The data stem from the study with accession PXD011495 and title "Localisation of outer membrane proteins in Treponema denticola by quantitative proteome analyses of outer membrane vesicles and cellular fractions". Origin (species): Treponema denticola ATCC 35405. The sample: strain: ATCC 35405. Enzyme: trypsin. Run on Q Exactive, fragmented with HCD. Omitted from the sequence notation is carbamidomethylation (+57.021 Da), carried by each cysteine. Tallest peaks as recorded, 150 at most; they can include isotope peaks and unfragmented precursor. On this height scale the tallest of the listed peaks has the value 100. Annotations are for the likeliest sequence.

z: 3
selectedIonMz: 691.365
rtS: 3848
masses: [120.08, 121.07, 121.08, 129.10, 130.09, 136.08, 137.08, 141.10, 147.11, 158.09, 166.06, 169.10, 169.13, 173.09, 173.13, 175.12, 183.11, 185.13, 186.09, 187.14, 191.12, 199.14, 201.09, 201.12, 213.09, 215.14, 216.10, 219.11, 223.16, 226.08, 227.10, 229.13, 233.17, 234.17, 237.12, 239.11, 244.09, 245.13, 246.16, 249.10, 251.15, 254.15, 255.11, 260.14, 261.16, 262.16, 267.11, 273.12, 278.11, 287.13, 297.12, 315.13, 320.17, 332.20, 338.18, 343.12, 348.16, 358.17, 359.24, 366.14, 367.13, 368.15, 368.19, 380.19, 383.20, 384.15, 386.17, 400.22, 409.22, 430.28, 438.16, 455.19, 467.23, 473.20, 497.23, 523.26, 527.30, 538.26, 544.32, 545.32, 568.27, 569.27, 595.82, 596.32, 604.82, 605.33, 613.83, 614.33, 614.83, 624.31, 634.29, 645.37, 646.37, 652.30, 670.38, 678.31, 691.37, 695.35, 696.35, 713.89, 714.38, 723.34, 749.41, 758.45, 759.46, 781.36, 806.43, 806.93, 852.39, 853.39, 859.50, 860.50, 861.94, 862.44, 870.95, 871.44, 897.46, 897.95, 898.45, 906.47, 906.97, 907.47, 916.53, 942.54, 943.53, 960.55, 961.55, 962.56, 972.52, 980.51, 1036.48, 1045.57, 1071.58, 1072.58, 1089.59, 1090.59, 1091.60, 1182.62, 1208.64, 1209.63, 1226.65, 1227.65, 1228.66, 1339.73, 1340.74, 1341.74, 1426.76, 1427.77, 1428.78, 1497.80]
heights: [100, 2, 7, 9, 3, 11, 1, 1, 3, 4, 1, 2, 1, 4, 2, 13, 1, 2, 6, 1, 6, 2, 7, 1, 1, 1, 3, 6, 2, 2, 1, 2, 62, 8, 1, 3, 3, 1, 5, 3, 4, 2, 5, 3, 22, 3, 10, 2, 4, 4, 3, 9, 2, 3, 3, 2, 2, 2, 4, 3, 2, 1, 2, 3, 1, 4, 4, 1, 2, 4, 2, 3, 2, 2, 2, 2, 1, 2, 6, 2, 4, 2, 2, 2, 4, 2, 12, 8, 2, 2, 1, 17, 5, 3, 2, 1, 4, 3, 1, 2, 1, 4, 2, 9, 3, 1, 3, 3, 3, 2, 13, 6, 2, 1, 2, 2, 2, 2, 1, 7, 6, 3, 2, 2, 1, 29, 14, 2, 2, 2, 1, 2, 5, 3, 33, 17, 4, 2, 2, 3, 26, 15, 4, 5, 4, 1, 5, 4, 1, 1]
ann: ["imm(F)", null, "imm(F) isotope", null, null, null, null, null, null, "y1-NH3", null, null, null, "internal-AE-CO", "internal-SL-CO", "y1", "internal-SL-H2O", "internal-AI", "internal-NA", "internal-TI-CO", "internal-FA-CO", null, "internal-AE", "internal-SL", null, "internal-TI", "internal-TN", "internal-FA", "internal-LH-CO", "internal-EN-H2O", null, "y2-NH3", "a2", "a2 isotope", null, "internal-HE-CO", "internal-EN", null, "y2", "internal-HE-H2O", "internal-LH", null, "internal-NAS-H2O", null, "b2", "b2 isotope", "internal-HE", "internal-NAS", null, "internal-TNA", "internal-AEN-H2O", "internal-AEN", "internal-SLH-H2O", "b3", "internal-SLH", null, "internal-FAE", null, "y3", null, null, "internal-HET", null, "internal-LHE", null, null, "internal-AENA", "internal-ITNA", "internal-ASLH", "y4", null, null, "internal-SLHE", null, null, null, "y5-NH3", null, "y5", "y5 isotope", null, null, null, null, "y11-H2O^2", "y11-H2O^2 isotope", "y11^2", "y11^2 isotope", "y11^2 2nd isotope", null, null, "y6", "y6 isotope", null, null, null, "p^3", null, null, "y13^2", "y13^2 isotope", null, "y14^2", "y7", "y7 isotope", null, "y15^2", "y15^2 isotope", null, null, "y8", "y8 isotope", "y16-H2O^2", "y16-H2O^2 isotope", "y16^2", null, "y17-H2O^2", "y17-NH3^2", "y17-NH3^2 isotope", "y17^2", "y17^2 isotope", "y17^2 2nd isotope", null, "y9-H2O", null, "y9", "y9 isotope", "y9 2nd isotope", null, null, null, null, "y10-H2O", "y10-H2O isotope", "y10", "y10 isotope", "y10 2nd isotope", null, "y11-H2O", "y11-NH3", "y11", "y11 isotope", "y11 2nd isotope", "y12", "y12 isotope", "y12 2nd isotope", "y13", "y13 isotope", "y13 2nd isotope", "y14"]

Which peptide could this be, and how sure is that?
  LFAENASLHETTITNAIAR (confidence 99%)

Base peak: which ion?
At m/z 120.08 the ion is imm(F), which denotes the immonium ion of phenylalanine.